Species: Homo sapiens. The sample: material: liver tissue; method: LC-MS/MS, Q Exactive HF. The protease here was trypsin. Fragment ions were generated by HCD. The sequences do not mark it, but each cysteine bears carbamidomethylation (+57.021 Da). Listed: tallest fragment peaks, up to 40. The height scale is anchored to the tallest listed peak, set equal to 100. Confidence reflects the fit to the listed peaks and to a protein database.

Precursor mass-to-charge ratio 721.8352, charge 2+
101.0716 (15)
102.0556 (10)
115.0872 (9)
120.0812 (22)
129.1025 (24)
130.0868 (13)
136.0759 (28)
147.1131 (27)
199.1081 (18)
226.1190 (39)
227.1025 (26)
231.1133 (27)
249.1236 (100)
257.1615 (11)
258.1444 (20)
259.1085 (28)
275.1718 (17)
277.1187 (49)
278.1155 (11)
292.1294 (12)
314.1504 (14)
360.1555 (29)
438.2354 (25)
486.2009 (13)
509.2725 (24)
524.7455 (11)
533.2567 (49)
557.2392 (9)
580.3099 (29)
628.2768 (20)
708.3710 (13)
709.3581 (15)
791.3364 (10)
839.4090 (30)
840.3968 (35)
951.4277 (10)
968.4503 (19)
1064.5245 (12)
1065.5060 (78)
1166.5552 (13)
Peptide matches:
#1 EFTPQMQ[Deamidated]AAYQK	70%
#2 EFTPQ[Deamidated]MQAAYQK	30%
Protein match: Hemoglobin subunit delta (HBD, P02042); Protein's organism: Homo sapiens
Matched peaks, assuming the first: 249.1236 is a2 | 1065.5060 is y9 | 533.2567 is y9^2 | 277.1187 is b2 | 226.1190 is int(PQ) | 840.3968 is y7 | 580.3099 is y5 | 360.1555 is b3-H2O | 136.0759 is imm Y | 259.1085 is b2-H2O | 147.1131 is y1 | 438.2354 is y3 | 509.2725 is y4 | 129.1025 is y1-H2O | 120.0812 is imm F | 258.1444 is y2-NH3 | 628.2768 is int(PQMQ[Deamidated]AA) | 968.4503 is y8 | 199.1081 is int(TP) | 275.1718 is y2 | 101.0716 is imm Q | 709.3581 is y6 | 486.2009 is int(PQMQ[Deamidated]) | 130.0868 is y1-NH3 | 1166.5552 is y10 | 292.1294 is int(YQ) | 257.1615 is y2-H2O | 524.7455 is y9-NH3^2 | 951.4277 is y8-NH3 | 102.0556 is a1 | 557.2392 is int(PQMQ[Deamidated]A)